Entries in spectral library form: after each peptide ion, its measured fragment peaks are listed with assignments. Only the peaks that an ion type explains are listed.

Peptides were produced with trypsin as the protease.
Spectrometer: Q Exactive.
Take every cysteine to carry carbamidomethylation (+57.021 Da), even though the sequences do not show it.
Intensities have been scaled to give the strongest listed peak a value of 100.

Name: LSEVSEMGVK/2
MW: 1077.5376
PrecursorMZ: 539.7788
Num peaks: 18
102.056 52 immonium E
129.103 100 y1-H2O
130.087 51 y1-NH3
147.113 83 y1
173.129 53 a2
183.114 68 b2-H2O
201.124 62 b2
246.181 12 y2
303.203 39 y3
312.155 22 b3-H2O
316.151 12 int. SEV
405.144 14 int. SEMG
434.247 50 y4
563.286 16 y5
650.320 79 y6
749.386 48 y7
878.424 22 y8
965.462 44 y9
Probability correct: 0.99